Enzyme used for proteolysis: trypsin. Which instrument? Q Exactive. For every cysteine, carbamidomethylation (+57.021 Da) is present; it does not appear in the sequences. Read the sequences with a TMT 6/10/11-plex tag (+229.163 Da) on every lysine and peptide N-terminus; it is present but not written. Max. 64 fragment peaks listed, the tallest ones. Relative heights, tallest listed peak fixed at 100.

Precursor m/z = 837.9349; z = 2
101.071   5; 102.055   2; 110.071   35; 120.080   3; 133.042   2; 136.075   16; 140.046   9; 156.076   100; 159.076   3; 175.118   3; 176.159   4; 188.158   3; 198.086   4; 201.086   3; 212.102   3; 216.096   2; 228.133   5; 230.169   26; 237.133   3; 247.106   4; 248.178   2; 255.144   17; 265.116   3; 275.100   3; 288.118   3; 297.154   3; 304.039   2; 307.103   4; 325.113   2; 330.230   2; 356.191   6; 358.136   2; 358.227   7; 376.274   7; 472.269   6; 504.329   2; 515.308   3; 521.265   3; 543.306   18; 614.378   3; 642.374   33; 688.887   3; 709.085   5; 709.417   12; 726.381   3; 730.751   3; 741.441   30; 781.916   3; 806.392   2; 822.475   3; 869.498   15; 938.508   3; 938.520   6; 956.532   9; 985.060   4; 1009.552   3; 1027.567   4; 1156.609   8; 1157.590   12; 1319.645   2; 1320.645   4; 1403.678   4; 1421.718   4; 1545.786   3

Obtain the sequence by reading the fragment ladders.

Precursor m/z 837.9349, charge 2+, neutral mass 1673.855 Da.

y series, read from the C-terminus, starting from water plus a proton (19.018):
y1 156.076: +137.058 = H
y2 255.144: +99.068 = V
y3 356.191: +101.047 = T
Spacing between the final y ion and MH+: 1318.67 = a stretch of undetermined residues

b ions, from the N-terminus, starting at a proton (1.007):
b1 358.227: +357.220 = Q with the terminal +229.16
b2 472.269: +114.042 = N
b3 543.306: +71.037 = A
b4 642.374: +99.068 = V
b5 741.441: +99.067 = V
b6 869.498: +128.057 = Q
b7 956.532: +87.034 = S
b8 1027.567: +71.035 = A
b9 1156.609: +129.042 = E

Across the two ladders, b 1156.609 to the complement of y 356.191: 163.07 = Y

The matched peptide is QNAVVQSAEYTVH, calculated mass 1673.858 Da.

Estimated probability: 0.99
Peak assignments: 101.071 -> imm. Q | 102.055 -> imm. E | 110.071 -> imm. H | 136.075 -> imm. Y | 156.076 -> y(1) | 159.076 -> internal-SA | 198.086 -> internal-QS-H2O | 201.086 -> internal-AE | 216.096 -> internal-QS | 228.133 -> internal-VQ | 230.169 -> intact tag | 237.133 -> y(2)-H2O | 247.106 -> internal-YT-H2O | 255.144 -> y(2) | 265.116 -> internal-YT | 288.118 -> internal-SAE | 330.230 -> a(1) | 356.191 -> y(3) | 358.227 -> b(1) | 472.269 -> b(2) | 515.308 -> a(3) | 543.306 -> b(3) | 614.378 -> a(4) | 642.374 -> b(4) | 741.441 -> b(5) | 869.498 -> b(6) | 938.520 -> b(7)-H2O | 956.532 -> b(7) | 1009.552 -> b(8)-H2O | 1027.567 -> b(8) | 1156.609 -> b(9)